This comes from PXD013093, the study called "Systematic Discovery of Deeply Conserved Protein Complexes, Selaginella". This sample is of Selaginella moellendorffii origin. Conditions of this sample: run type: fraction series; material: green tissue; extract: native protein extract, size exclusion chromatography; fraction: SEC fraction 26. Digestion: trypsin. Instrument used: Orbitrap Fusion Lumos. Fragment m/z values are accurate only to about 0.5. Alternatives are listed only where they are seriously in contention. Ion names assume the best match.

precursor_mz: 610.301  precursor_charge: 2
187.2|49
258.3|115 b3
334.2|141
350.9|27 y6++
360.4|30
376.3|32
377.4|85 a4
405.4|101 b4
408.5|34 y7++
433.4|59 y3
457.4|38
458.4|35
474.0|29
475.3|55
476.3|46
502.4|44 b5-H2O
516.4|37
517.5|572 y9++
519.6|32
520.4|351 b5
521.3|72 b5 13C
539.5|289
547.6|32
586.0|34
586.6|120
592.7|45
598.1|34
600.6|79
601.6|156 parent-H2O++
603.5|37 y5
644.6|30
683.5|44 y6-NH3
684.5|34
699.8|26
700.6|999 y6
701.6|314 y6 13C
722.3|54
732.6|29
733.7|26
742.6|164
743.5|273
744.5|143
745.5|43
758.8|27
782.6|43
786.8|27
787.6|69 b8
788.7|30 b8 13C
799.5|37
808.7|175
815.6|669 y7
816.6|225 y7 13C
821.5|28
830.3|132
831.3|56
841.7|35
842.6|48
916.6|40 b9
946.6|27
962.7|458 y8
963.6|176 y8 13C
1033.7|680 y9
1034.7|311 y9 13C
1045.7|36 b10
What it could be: {"SVAFDPGLEER": 0.99}
Modifications: none
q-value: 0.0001
From protein: Ketopantoate reductase C-terminal domain-containing protein (SELMODRAFT_169446, D8R8X1)
Location: 199-209